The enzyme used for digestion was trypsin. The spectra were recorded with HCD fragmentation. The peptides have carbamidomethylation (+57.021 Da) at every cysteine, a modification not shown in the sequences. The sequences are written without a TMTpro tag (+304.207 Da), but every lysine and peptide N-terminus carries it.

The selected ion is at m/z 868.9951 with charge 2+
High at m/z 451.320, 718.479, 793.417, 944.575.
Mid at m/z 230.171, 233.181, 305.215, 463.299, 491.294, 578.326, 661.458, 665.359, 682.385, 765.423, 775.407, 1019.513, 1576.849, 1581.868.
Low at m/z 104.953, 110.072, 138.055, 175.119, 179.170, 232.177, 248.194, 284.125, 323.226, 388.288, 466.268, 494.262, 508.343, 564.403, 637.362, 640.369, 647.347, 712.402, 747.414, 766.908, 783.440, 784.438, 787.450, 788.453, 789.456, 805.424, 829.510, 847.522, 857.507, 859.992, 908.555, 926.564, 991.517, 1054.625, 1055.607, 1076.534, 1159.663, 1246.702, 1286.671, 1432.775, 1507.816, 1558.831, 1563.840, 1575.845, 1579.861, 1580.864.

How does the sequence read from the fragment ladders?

The 2+ precursor ion, m/z 868.9951, has neutral mass 1735.976 Da.

y ladder (C-terminus first), start = water + proton (19.018):
y1 451.320: +432.302 = K(+304.21)
y2 564.403: +113.083 = L/I
y3 661.458: +97.055 = P
y4 718.479: +57.021 = G
y5 847.522: +129.043 = E
y6 944.575: +97.053 = P
y8 1159.663: +215.088 = tentatively N + T, or Q + S, order unknown
y9 1246.702: +87.039 = S
Last y ion to MH+: 490.28 = W with the terminal +304.21

The b-ion series, read from the N-terminus, with a start of 1.007 (one proton):
b1 491.294: +490.287 = W with the terminal +304.21
b2 578.326: +87.032 = S
b3 665.359: +87.033 = S
b4 793.417: +128.058 = Q
b6 1019.513: +226.096 = tentatively E + P, order unknown
b7 1076.534: +57.021 = G
b9 1286.671: +210.137 = tentatively L/I + P, order unknown
Step from the final b ion to the whole peptide (MH+ - H2O): 432.30 = K(+304.21)

The peptide matched here is WSSQPEGPLK; its mass is calculated as 1735.975 Da. Telling L from I takes more than these masses.

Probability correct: 99%
Fragment ions: 284.125 = int(PEG) | 305.215 = intact tag | 451.320 = y1 | 463.299 = a1 | 491.294 = b1 | 494.262 = int(PEGPL) | 564.403 = y2 | 578.326 = b2 | 637.362 = a3 | 647.347 = b3-H2O | 661.458 = y3 | 665.359 = b3 | 718.479 = y4 | 765.423 = a4 | 775.407 = b4-H2O | 793.417 = b4 | 829.510 = y5-H2O | 847.522 = y5 | 859.992 = precursor-H2O²⁺ | 926.564 = y6-H2O | 944.575 = y6 | 991.517 = a6 | 1019.513 = b6 | 1054.625 = y7-H2O | 1055.607 = y7-NH3 | 1076.534 = b7 | 1159.663 = y8 | 1246.702 = y9 | 1286.671 = b9